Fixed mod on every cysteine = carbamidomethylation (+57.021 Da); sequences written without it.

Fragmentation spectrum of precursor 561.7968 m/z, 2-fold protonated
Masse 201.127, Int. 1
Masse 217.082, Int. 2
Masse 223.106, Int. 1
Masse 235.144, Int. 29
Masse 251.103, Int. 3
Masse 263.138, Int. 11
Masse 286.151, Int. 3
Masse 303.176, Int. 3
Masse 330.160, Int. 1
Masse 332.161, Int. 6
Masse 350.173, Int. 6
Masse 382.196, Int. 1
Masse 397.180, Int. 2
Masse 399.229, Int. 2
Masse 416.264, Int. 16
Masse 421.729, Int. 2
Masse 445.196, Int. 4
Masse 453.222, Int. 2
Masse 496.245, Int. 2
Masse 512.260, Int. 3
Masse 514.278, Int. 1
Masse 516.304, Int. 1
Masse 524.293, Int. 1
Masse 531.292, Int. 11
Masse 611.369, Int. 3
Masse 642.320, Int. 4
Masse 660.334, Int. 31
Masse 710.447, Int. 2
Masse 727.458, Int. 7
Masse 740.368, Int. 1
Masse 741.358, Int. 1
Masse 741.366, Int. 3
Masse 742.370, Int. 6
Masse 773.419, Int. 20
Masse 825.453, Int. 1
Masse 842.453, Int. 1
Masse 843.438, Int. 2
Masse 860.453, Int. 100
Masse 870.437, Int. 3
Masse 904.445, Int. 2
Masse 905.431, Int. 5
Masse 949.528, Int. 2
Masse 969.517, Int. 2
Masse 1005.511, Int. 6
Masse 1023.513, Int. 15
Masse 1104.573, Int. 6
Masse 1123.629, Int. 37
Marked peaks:
m/z 860.45: y7
m/z 660.33: y5
m/z 235.14: a2
m/z 773.42: y6
m/z 416.26: y3
m/z 1023.51: y8
m/z 263.14: b2
m/z 531.29: y4
m/z 1005.51: y8-H2O
m/z 332.16: b3-H2O
m/z 350.17: b3
m/z 445.20: int SIED
m/z 642.32: y5-H2O
m/z 286.15: y2-NH3
m/z 303.18: y2
m/z 512.26: y8++
m/z 251.10: int YS
m/z 421.73: y7-H2O++
Best match: VYSIEDIQR [99%]
Elemental formula: C49H79N13O17
Monoisotopic mass: 1121.5717 Da
Bond coverage: 7 of 8
Observed mass: 1121.579 Da
Residues whose order the peaks leave open: Q8-R9

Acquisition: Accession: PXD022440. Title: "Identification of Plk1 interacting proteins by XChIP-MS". The sample comes from Xenopus laevis. The study asks which chromatin-bound and nuclear proteins interact with Polo-like kinase 1 during unperturbed DNA replication in Xenopus egg extracts. Sperm nuclei replicated in extract for 15 or 60 minutes were cross-linked, their chromatin was sheared, and it was immunoprecipitated with anti-Plk1 or pre-immune control serum before shotgun proteomics. Conditions of this sample: material: chromatin immunoprecipitate from sperm nuclei replicated in egg extract; extract: formaldehyde cross-linked chromatin immunoprecipitation, in-gel tryptic digest. Cleavage enzyme: trypsin. Measurements were performed with TripleTOF 4600 as the instrument.